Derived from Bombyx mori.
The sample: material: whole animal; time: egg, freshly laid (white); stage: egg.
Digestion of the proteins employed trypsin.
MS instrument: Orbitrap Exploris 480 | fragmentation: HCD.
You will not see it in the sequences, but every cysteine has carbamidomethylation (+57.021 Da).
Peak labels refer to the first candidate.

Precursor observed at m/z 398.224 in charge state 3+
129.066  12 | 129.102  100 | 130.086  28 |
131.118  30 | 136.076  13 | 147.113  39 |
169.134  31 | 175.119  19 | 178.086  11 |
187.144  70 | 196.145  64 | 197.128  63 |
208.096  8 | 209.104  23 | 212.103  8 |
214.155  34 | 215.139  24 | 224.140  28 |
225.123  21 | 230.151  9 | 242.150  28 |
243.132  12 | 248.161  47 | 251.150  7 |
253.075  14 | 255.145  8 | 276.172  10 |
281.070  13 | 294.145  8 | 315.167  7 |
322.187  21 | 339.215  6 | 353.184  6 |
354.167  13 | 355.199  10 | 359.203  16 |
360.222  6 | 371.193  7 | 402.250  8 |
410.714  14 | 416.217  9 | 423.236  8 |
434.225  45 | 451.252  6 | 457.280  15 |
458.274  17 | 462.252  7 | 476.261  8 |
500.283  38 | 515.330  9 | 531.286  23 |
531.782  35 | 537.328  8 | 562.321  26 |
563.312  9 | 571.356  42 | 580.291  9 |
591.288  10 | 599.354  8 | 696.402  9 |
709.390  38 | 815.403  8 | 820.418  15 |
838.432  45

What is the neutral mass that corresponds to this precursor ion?
By the relation M = (m/z − 1.00728) × 3, M is 1191.650 Da.

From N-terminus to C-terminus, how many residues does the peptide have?
Its length is 10 residues.

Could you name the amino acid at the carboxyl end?
It is lysine (K).

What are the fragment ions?
129.10 = y1-H2O, 130.09 = y1-NH3, 147.11 = y1, 209.10 = y4-NH3^2, 214.16 = a2, 224.14 = b2-H2O, 225.12 = b2-NH3, 230.15 = y2-H2O, 242.15 = b2, 248.16 = y2, 315.17 = internal KGE, 353.18 = internal QIE-H2O, 355.20 = y6^2, 371.19 = internal QIE, 410.71 = y7-H2O^2, 416.22 = y4-H2O, 434.23 = y4, 476.26 = y8^2, 531.29 = y9-H2O^2, 531.78 = y9-NH3^2, 562.32 = y5, 709.39 = y6, 820.42 = y7-H2O, 838.43 = y7

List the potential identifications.
IQIEFKGETK
ID confidence: 99%

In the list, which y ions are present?
y1, y2, y4, y5, y6, y7 and y8.